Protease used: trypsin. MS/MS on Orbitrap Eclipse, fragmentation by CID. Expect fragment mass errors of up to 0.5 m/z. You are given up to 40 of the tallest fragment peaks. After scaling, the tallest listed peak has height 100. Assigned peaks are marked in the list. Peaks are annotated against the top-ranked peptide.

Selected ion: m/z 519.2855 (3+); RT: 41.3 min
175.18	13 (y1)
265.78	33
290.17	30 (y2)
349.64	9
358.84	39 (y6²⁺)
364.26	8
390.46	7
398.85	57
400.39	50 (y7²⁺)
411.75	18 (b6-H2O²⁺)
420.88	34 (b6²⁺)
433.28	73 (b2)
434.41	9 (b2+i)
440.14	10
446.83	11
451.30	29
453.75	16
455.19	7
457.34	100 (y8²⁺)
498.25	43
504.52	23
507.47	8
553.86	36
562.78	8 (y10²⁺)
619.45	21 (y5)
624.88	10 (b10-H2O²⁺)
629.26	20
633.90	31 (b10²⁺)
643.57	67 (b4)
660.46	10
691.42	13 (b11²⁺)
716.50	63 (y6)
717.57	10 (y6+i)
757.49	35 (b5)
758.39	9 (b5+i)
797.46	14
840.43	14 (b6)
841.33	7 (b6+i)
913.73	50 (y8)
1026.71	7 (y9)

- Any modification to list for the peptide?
  Yes, it bears a TMTpro tag on the N-terminus and dehydration on T6.

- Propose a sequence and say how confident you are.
  (+304.21)-GAPLNT(-18.01)PVTEDR
Match confidence: 0.90

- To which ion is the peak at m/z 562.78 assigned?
  The annotation at m/z 562.78 is y10²⁺, which stands for the last 10 residues (PLNTPVTEDR), charge 2+.

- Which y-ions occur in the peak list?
  y1, y2, y5, y6, y7, y8, y9 and y10.

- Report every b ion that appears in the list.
  b2, b4, b5, b6, b10 and b11.

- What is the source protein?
  Electron transfer flavoprotein-ubiquinone oxidoreductase, mitochondrial (Etfdh, Q921G7), residues 134 to 145.